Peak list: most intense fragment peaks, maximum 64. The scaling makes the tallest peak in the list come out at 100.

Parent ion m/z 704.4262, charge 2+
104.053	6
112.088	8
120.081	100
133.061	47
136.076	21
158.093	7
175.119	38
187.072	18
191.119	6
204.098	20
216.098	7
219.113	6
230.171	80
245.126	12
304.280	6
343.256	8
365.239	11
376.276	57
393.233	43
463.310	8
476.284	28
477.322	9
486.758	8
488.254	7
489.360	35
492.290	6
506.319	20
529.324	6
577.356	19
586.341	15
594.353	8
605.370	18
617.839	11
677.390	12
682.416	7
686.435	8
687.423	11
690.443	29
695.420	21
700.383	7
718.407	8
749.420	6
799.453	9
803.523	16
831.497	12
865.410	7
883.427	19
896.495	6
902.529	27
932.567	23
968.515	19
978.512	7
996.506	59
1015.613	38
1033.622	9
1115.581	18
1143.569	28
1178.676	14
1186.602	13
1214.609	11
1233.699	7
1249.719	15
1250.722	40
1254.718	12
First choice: [TMT6plex]-YLALLETLSR
Certainty: 0.99
Formula: C62[13C]4H111N14[15N]O18; Precursor error: +3.0 ppm; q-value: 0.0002; Protein: Solute carrier family 12 member 9 (Slc12a9, Q66HR0); Organism: Rattus norvegicus; Observed mass: 1406.838 Da
Peaks accounted for: y_1 (175.12) | y_4 (476.28) | y_6 (718.41) | y_7 (831.50) | y_8 (902.53) | y_9 (1015.61) | b_1 (393.23) | b_2 (506.32) | b_3 (577.36) | b_4 (690.44) | b_5 (803.52) | b_6 (932.57) | b_7 (1033.62) | y_1-NH3 (158.09) | y_2-NH3 (245.13) | a_1 (365.24) | precursor-H2O 2+ (695.42) | immonium R-NH3 (112.09) | immonium Y (136.08) | intact tag (230.17)

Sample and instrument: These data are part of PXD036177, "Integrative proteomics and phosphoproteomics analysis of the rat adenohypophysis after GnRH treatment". Taxon: Rattus norvegicus. Recorded for this sample: material: adenohypophysis; multiplexed conditions: negative control and GnRH (gonadorelin) treated. For digestion, trypsin was used. Instrument: Q Exactive HF, HCD.